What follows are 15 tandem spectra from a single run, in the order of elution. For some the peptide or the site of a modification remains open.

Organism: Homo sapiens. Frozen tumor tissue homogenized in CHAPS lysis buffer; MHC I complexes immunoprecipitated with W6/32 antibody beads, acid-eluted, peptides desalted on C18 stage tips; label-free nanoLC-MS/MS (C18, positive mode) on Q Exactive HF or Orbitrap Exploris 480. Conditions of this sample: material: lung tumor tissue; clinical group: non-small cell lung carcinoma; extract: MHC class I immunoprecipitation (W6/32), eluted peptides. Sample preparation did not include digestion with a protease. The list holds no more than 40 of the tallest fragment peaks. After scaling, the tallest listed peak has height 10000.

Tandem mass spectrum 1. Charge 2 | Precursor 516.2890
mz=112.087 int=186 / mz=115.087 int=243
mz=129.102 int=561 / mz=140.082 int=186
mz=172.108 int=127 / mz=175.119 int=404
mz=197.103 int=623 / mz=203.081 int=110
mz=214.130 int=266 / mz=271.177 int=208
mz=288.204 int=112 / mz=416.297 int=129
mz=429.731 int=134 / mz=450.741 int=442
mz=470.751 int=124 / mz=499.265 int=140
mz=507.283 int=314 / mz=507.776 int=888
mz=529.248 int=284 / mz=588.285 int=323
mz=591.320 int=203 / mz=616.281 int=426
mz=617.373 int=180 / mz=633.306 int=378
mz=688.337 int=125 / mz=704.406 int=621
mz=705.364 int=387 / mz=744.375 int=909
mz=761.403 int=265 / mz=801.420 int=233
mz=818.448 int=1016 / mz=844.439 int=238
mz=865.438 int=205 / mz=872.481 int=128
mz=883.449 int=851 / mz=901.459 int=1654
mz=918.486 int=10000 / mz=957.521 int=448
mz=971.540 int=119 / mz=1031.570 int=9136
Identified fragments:
288.204,y2 +RL
416.297,y3 +K
617.373,y5 +NS
704.406,y6 +S
818.448,y7 +N
214.130,b2 +GR
529.248,b5 +NSN
616.281,b6 +S
744.375,b7 +K
450.741,b8++ +R
271.177,y2-NH3
801.420,y7-NH3
957.521,y8-NH3
197.103,b2-NH3
883.449,b8-NH3
588.285,a6
507.283,precursor-H2O++
507.776,precursor-NH3++
1031.570,precursor
112.087,imm R-NH3
Possible sequences:
* GRNSNSKRL, probability 0.99
PTMs: none | Precursor error: +0.2 ppm | Share of listed intensity explained: 53% | Bonds covered: 7 of 8 | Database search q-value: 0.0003 | Order not shown by the fragments: G1-R2

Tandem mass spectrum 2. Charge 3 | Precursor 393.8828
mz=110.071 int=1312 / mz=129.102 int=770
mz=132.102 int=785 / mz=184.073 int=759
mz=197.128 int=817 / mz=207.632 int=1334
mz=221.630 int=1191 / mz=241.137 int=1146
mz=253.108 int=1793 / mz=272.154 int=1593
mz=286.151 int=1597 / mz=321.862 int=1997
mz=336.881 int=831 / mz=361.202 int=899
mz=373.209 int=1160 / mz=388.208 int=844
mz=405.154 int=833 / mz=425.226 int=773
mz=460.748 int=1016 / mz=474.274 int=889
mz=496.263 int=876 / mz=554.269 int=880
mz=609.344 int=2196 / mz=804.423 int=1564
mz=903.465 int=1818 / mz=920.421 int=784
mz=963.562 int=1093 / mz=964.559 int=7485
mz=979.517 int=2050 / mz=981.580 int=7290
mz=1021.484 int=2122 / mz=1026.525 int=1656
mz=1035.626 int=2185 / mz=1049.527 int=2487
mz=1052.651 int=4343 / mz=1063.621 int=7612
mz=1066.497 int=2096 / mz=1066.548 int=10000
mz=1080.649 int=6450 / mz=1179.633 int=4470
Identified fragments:
132.102,y1 +L
609.344,y5
221.630,b3++ +RRE
286.151,b4++ +E
425.226,b3-NH3
554.269,b4-NH3
388.208,precursor-NH3+++
1179.633,precursor
110.071,imm H
Possible sequences:
* RREEPHRSL, probability 0.90
PTMs: none | Precursor error: -0.2 ppm | Share of listed intensity explained: 15% | Bonds covered: 3 of 8 | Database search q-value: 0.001 | Order not shown by the fragments: R1-E3, P5-S8

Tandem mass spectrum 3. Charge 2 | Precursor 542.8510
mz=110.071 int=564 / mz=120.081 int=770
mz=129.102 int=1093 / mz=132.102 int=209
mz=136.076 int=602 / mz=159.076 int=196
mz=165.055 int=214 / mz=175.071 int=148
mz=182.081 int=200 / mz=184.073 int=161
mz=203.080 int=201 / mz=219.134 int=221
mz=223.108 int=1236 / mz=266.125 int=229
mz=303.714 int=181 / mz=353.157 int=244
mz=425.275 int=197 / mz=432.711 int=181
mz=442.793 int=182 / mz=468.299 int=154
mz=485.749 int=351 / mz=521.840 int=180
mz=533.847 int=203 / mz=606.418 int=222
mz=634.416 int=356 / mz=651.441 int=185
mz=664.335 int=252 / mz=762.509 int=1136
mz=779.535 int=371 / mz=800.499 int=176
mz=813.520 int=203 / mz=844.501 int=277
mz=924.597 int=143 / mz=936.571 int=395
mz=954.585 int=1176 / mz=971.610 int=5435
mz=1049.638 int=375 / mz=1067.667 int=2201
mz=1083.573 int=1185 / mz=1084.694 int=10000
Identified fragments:
132.102,y1 +L
219.134,y2 +S
800.499,y7
651.441,b5
779.535,b6 +K
634.416,b5-NH3
762.509,b6-NH3
425.275,b7-NH3++
936.571,b8-NH3
468.299,b8-H2O++
533.847,precursor-H2O++
1084.694,precursor
Possible sequences:
* KRRPLKSSL, probability 0.90
PTMs: none | Precursor error: -0.2 ppm | Share of listed intensity explained: 43% | Bonds covered: 5 of 8 | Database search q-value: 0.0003 | Order not shown by the fragments: K1-R2, R3-L5

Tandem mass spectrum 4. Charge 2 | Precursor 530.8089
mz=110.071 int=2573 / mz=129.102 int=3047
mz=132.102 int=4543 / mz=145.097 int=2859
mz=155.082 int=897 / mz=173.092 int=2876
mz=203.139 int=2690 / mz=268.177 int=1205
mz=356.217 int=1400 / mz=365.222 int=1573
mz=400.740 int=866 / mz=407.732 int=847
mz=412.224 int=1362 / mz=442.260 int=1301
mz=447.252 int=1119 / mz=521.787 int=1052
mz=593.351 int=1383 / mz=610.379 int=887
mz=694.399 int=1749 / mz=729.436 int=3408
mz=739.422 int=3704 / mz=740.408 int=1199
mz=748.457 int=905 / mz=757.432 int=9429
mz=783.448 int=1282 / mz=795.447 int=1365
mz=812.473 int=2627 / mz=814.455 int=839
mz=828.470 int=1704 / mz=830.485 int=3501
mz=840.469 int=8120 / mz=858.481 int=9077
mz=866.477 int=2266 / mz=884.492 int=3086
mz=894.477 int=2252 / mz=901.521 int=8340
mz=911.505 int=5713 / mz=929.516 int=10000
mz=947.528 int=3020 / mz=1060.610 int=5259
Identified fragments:
132.102,y1 +L
203.139,y2 +A
757.432,b6
858.481,b7 +T
929.516,b8 +A
268.177,b2-NH3
610.379,b5-H2O
739.422,b6-H2O
740.408,b6-NH3
840.469,b7-H2O
911.505,b8-H2O
729.436,a6
830.485,a7
901.521,a8
1060.610,precursor
145.097,int TA-CO
155.082,int TA-H2O
173.092,int TA
Possible sequences:
* KRKNTETAL, probability 0.90
PTMs: none | Precursor error: -0.4 ppm | Share of listed intensity explained: 69% | Bonds covered: 3 of 8 | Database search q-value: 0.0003 | Order not shown by the fragments: K1-E6

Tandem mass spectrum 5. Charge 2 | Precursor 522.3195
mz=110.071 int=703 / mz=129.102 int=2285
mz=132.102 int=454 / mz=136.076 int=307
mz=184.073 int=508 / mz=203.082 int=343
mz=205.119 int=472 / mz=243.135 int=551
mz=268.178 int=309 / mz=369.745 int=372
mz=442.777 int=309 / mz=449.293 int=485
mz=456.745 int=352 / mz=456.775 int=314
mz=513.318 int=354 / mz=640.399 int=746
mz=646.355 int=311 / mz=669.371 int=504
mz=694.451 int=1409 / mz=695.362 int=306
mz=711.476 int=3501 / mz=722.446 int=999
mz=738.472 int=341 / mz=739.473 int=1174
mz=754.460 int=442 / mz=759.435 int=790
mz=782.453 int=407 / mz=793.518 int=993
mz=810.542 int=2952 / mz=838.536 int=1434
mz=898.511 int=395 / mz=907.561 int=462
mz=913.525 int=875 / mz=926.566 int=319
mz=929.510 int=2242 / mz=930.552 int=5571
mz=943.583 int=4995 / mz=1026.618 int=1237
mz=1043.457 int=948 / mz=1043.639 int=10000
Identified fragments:
205.119,y2 +SV
646.355,y6
759.435,y7 +L
738.472,b6
369.745,b6++
926.566,b8 +TS
898.511,y8-NH3
268.178,b2-NH3
513.318,precursor-H2O++
1043.639,precursor
Possible sequences:
* KRLRPSTSV, probability 0.90
PTMs: none | Precursor error: -0.3 ppm | Share of listed intensity explained: 27% | Bonds covered: 5 of 8 | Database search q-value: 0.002 | Order not shown by the fragments: K1-R2, R4-S6

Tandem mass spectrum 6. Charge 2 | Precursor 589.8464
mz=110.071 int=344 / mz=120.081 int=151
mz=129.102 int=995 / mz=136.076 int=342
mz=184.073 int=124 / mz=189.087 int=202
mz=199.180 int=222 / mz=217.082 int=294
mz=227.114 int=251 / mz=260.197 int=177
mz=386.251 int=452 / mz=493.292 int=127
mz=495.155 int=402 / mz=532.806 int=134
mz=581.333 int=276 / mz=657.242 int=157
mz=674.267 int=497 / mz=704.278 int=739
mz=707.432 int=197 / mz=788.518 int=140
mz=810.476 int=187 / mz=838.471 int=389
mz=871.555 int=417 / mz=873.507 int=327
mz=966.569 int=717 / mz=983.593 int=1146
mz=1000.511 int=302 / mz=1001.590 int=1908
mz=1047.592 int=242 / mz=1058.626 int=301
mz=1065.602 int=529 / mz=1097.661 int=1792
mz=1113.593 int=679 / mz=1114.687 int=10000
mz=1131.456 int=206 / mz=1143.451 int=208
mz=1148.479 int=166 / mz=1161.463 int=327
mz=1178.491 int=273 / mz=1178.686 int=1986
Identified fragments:
260.197,y2 +KL
788.518,y6
1047.592,b8
386.251,y6-NH3++
871.555,y7-CH4SO
227.114,b2-NH3
983.593,b8-CH4SO
581.333,precursor-NH3++
1178.686,precursor
Possible sequences:
* SRM[Oxidation]IRKMKL, probability 0.85
* SRMIRKM[Oxidation]KL, probability 0.05
PTMs: oxidation on M3 | Precursor error: -0.4 ppm | Share of listed intensity explained: 18% | Bonds covered: 3 of 8 | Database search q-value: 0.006 | Order not shown by the fragments: S1-M3, I4-M7

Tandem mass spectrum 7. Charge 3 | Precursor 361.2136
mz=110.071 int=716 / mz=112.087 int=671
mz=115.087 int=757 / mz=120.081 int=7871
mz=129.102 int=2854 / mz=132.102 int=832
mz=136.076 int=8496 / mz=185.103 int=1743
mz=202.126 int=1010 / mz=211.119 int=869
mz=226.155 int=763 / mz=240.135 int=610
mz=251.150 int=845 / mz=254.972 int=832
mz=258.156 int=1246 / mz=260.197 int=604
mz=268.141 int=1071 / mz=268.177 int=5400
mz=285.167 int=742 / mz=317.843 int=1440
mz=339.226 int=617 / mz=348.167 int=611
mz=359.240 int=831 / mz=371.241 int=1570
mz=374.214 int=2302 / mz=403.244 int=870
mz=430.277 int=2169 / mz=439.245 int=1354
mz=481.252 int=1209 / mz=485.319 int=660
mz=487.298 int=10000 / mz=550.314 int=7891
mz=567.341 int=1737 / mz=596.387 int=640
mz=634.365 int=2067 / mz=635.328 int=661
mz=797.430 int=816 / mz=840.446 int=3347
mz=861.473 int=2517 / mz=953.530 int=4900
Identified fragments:
132.102,y1 +I
359.240,y3 +RA
430.277,y4 +A
487.298,y5 +G
634.365,y6 +F
797.430,y7 +Y
953.530,y8 +R
268.177,b2-NH3
635.328,b5-NH3
285.167,int GAR
112.087,imm R-NH3
120.081,imm F
136.076,imm Y
Possible sequences:
* KRYFGARAI, probability 0.99
PTMs: none | Precursor error: -0.3 ppm | Share of listed intensity explained: 53% | Bonds covered: 7 of 8 | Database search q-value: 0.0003 | Order not shown by the fragments: R7-A8

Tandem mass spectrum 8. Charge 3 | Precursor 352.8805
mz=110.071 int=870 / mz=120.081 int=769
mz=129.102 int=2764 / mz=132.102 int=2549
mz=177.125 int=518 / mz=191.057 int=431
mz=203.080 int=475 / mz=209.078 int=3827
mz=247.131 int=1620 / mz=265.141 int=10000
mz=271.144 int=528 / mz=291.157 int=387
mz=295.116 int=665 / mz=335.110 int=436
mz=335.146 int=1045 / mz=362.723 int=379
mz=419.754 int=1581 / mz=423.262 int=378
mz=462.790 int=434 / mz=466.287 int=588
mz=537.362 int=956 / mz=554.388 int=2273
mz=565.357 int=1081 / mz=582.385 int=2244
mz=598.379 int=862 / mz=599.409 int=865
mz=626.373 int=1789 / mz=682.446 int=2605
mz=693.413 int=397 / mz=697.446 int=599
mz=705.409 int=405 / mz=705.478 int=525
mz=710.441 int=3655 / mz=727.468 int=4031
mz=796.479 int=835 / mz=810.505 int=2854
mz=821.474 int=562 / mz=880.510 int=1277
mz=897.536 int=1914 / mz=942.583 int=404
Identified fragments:
132.102,y1 +L
582.385,b5
710.441,b6 +Q
419.754,b7++ +Q
466.287,b4-NH3
565.357,b5-NH3
693.413,b6-NH3
821.474,b7-NH3
554.388,a5
682.446,a6
Possible sequences:
* RRLGVQQSL, probability 0.99
PTMs: none | Precursor error: -0.3 ppm | Share of listed intensity explained: 29% | Bonds covered: 4 of 8 | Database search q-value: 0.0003 | Order not shown by the fragments: R1-V5

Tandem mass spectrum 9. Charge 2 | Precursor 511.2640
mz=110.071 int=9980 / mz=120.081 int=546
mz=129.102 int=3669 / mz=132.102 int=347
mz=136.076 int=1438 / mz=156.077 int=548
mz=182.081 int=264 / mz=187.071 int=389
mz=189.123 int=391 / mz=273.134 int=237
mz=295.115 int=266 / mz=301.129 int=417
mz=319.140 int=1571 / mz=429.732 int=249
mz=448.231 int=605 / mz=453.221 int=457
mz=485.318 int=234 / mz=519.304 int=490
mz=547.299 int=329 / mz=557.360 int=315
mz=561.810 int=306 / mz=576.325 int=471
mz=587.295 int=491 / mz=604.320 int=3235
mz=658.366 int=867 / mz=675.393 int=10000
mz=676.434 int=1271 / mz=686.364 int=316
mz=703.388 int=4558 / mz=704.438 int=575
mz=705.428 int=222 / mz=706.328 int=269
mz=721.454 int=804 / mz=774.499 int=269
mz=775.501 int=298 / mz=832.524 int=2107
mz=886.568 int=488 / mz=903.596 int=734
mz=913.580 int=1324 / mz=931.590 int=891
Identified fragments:
182.081,y1 +Y
319.140,y2 +H
448.231,b3 +RYQ
547.299,b4 +V
604.320,b5 +G
703.388,b6 +V
301.129,y2-H2O
587.295,b5-NH3
686.364,b6-NH3
519.304,a4
576.325,a5
675.393,a6
110.071,imm H
136.076,imm Y
Possible sequences:
* RYQVGVHY, probability 0.99
PTMs: none | Precursor error: -0.7 ppm | Share of listed intensity explained: 65% | Bonds covered: 5 of 7 | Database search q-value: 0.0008 | Order not shown by the fragments: R1-Q3

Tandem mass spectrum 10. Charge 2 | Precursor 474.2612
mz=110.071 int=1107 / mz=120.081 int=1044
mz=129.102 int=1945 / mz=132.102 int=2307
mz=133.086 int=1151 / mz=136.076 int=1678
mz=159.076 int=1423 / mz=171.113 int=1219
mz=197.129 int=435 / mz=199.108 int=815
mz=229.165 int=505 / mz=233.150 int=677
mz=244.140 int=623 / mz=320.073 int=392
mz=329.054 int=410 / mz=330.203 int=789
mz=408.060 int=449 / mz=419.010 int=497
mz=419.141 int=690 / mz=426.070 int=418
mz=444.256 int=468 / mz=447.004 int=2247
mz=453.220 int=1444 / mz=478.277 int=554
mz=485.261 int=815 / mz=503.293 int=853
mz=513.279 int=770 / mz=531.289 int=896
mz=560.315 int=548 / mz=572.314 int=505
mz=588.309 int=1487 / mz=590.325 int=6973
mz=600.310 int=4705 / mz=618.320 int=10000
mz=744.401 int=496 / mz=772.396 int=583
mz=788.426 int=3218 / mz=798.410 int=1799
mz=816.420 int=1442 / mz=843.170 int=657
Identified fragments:
132.102,y1 +L
233.150,y2 +T
330.203,y3 +P
244.140,b2 +SR
444.256,b4 +IS
531.289,b5 +S
618.320,b6 +S
816.420,b8 +PT
513.279,b5-H2O
600.310,b6-H2O
798.410,b8-H2O
503.293,a5
590.325,a6
788.426,a8
171.113,int PT-CO
199.108,int PT
Possible sequences:
* SRISSSPTL, probability 0.99
PTMs: none | Precursor error: -0.5 ppm | Share of listed intensity explained: 64% | Bonds covered: 6 of 8 | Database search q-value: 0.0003 | Order not shown by the fragments: S1-R2, I3-S4

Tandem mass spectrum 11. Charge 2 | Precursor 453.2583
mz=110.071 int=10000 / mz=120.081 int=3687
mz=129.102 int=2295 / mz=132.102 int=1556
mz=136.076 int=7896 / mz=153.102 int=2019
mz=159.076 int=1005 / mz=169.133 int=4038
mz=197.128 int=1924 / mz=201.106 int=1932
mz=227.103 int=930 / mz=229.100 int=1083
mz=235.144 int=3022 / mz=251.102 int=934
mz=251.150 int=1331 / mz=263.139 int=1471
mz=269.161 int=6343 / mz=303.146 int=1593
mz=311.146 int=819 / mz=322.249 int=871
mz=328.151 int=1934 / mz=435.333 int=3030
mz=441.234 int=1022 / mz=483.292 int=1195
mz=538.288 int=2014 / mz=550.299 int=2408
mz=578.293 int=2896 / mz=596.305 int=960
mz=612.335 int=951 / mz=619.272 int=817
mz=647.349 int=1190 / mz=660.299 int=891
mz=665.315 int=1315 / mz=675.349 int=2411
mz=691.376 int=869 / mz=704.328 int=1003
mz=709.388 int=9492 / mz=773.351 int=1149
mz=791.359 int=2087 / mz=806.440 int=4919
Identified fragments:
132.102,y1 +I
269.161,y2 +H
483.292,y4 +TL
612.335,y5 +E
709.388,y6 +P
806.440,y7 +P
197.128,b2 +VP
251.150,y2-H2O
691.376,y6-H2O
169.133,a2
227.103,int PE
328.151,int PET
441.234,int PETL
538.288,int PPETL
578.293,int PETLH
675.349,int PPETLH
110.071,imm H
Possible sequences:
* VPPETLHI, probability 0.99
PTMs: none | Precursor error: +0.3 ppm | Share of listed intensity explained: 55% | Bonds covered: 6 of 7 | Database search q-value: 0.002 | Order not shown by the fragments: T5-L6

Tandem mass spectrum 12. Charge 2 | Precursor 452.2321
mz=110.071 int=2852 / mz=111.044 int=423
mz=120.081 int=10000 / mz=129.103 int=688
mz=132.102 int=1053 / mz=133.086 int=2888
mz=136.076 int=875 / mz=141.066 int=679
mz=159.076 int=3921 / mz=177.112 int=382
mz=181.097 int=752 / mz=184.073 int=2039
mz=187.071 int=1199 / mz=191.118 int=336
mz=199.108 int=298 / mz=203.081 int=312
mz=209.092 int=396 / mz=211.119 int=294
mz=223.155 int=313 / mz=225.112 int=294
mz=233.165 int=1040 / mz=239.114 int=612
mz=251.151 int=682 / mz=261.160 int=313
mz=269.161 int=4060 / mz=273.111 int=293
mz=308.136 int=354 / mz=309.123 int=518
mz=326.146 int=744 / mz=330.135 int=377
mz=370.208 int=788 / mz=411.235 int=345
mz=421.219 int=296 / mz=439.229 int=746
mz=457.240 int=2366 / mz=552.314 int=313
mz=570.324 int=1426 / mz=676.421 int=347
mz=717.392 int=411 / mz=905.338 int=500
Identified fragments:
132.102,y1 +L
269.161,y2 +H
370.208,y3 +T
457.240,y4 +S
570.324,y5 +L
717.392,y6 +F
187.071,b2 +DA
251.151,y2-H2O
439.229,y4-H2O
552.314,y5-H2O
159.076,a2
211.119,int TH-CO
233.165,int FL-CO
239.114,int TH
261.160,int FL
308.136,int STH-H2O
326.146,int STH
110.071,imm H
120.081,imm F
Possible sequences:
* DAFLSTHL, probability 0.99
PTMs: none | Precursor error: -0.1 ppm | Share of listed intensity explained: 71% | Bonds covered: 6 of 7 | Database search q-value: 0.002 | Order not shown by the fragments: D1-A2

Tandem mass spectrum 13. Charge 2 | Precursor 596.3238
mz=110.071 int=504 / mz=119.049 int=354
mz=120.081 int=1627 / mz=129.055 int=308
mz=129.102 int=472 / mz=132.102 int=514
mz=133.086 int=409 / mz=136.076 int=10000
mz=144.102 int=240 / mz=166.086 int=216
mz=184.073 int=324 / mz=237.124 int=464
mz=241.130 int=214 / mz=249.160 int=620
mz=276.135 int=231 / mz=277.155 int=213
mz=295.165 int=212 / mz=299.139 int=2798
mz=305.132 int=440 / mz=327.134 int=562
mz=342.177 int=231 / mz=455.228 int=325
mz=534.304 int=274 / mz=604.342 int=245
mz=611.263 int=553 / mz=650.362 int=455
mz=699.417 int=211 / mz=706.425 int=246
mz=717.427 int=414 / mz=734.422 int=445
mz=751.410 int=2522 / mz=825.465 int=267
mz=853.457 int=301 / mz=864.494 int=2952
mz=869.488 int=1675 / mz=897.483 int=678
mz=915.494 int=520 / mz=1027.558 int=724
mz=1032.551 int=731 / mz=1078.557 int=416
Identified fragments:
132.102,y1 +L
295.165,y2 +Y
915.494,y7
1078.557,y8 +Y
277.155,b2 +IY
534.304,b4 +TR
734.422,b6 +VT
897.483,b7 +Y
249.160,a2
706.425,a6
869.488,a7
136.076,imm Y
Possible sequences:
* IYTRVTYYL, probability 0.99
PTMs: none | Precursor error: -0.4 ppm | Share of listed intensity explained: 45% | Bonds covered: 6 of 8 | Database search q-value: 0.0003 | Order not shown by the fragments: T3-R4, V5-T6
Likely interfering peptide: YYITTRVQF (2+), giving y1 166.086, b2 327.134, y5 650.362, y6 751.410, y7 864.494, y8 1027.558

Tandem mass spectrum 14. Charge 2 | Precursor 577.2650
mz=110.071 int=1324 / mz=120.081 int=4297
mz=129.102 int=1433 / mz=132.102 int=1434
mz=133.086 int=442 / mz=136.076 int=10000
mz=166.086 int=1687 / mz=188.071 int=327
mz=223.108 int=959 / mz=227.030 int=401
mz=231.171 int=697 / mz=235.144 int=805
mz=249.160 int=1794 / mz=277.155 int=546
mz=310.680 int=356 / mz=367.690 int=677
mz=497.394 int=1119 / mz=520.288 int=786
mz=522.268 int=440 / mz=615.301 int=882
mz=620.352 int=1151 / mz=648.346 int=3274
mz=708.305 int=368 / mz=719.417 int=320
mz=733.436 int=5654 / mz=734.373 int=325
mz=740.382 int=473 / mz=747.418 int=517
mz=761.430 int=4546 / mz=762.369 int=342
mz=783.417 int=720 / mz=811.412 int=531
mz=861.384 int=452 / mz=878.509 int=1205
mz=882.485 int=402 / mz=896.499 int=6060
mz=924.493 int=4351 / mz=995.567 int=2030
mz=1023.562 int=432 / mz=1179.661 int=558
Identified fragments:
166.086,y1 +F
708.305,b6-H2O
120.081,imm F
136.076,imm Y
Possible sequences:
* KYSMDTYVF, probability 0.60
* other, probability 0.40

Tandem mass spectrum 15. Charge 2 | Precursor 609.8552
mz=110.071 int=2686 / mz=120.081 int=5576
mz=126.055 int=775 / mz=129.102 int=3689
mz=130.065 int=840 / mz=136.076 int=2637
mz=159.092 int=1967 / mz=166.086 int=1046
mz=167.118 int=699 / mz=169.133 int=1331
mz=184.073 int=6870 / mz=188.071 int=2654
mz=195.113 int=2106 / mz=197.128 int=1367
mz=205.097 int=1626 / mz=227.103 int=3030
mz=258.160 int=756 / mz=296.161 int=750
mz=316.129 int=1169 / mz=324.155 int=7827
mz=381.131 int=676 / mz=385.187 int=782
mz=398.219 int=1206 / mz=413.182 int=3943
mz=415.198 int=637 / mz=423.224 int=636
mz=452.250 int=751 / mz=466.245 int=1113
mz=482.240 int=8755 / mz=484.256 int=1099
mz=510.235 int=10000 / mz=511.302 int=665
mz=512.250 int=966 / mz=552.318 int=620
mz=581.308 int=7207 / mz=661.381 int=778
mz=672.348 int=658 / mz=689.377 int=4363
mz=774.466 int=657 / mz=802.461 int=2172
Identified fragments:
205.097,y1 +W
552.318,b4
689.377,b5 +H
802.461,b6 +L
672.348,b5-NH3
661.381,a5
774.466,a6
398.219,int LFH
511.302,int LFHL
110.071,imm H
120.081,imm F
136.076,imm Y
159.092,imm W
Possible sequences:
* KYLFHLIVW, probability 0.99
PTMs: none | Precursor error: -0.2 ppm | Share of listed intensity explained: 26% | Bonds covered: 4 of 8 | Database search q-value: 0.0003 | Order not shown by the fragments: K1-F4, I7-V8